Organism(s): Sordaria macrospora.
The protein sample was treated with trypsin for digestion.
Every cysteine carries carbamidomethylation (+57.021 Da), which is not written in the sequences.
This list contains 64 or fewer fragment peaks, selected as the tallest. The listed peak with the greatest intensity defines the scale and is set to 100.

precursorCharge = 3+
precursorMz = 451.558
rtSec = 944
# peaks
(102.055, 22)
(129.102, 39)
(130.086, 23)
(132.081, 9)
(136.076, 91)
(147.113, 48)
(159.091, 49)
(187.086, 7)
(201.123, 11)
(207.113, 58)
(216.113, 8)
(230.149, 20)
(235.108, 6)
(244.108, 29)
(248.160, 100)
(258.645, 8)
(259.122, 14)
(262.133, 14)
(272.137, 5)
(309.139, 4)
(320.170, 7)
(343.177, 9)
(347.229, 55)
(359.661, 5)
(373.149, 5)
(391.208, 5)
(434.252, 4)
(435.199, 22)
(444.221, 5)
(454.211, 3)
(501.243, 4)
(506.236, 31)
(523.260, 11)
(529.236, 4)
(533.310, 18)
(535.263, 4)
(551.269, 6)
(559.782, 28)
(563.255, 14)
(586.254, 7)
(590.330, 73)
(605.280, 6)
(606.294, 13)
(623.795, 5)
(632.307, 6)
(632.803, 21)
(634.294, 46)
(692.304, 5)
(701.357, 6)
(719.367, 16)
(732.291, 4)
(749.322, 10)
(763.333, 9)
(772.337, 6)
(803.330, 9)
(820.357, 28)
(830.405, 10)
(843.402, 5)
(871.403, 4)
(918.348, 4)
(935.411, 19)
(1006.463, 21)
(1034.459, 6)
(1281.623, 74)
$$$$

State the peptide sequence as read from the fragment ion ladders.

The precursor's neutral mass is 1351.652 Da, given m/z 451.558 and charge 3+.

Starting from water plus a proton (19.018), the y series reads from the C-terminus:
y1 147.113: +128.095 = K
y2 248.160: +101.047 = T
y3 347.229: +99.069 = V
y4 533.310: +186.081 = W
y5 590.330: +57.020 = G
y6 719.367: +129.037 = E
y 1281.623: +562.256 = a gap (residues unknown)
Delta (MH+ - last y): 71.04 = A

b ions, from the N-terminus, starting at a proton (1.007):
b2 235.108: +234.101 = maybe A + Y, or F + S, or H + P; order not shown
b3 391.208: +156.100 = R
b4 506.236: +115.028 = D
b5 634.294: +128.058 = Q
b6 763.333: +129.039 = E
b7 820.357: +57.024 = G

Joining the ladders at b 235.108 and y 1281.623: 163.06 = Y

Matched to AYRDQEGWVTK, 1351.652 Da calc.

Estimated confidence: 99%
Assigned peaks: 248.160 is y2 | 136.076 is imm. Y | 1281.623 is y10 | 590.330 is y5 | 207.113 is a2 | 347.229 is y3 | 159.091 is imm. W | 147.113 is y1 | 634.294 is b5 | 129.102 is y1-H2O | 506.236 is b4 | 244.108 is internal GW | 820.357 is b7 | 559.782 is y9^2 | 130.086 is y1-NH3 | 435.199 is internal YRD | 102.055 is imm. E | 632.803 is y10-NH3^2 | 230.149 is y2-H2O | 533.310 is y4 | 719.367 is y6 | 563.255 is internal YRDQ | 606.294 is a5 | 201.123 is internal VT | 830.405 is y7-NH3 | 803.330 is b7-NH3 | 343.177 is internal GWV | 763.333 is b6 | 216.113 is internal GW-CO | 258.645 is y4-NH3^2 | 320.170 is internal YR | 632.307 is y10-H2O^2 | 235.108 is b2 | 701.357 is y6-H2O | 551.269 is y9-NH3^2 | 391.208 is b3 | 373.149 is internal EGW | 444.221 is internal GWVT | 272.137 is internal RD | 529.236 is internal RDQE | 309.139 is b5-NH3^2